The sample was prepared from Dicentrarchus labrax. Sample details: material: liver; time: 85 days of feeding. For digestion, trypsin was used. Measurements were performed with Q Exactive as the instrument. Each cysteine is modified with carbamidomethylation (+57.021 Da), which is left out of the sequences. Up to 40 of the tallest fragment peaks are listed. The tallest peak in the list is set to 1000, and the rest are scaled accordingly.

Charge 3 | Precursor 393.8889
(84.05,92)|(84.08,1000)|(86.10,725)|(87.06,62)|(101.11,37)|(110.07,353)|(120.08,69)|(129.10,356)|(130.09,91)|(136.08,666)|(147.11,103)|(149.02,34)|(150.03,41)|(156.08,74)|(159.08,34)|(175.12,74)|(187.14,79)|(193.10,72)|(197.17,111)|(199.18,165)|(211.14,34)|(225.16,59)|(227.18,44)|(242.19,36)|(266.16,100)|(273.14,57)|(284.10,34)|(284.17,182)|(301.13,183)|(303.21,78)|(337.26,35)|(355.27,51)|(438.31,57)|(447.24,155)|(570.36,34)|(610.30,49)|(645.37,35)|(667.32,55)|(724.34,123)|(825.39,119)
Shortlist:
#1 KLLTGGYYHK | 99%
PTMs: none
Formula: C56H86N14O14
Precursor error: +0.1 ppm
Explained intensity: 85%
Cleavages seen: 8 of 9
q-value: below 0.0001
Source protein: 4-aminobutyrate aminotransferase, mitochondrial (abat, A0A8C4DWV3)
Location: 365-374
Measured neutral mass: 1178.645 Da
Identified fragments: [(84.08, "K-NH3 immonium"), (86.10, "L/I immonium"), (101.11, "a(1)"), (110.07, "H immonium"), (129.10, "y(1)-H2O"), (130.09, "y(1)-NH3"), (136.08, "Y immonium"), (147.11, "y(1)"), (159.08, "TG internal"), (199.18, "LL-CO internal"), (225.16, "b(2)-NH3"), (227.18, "LL internal"), (242.19, "b(2)"), (266.16, "y(2)-H2O"), (273.14, "YH-CO internal"), (284.17, "y(2)"), (301.13, "YH internal"), (337.26, "b(3)-H2O"), (355.27, "b(3)"), (438.31, "b(4)-H2O"), (447.24, "y(3)"), (570.36, "b(6)"), (610.30, "y(4)"), (667.32, "y(5)"), (724.34, "y(6)"), (825.39, "y(7)")]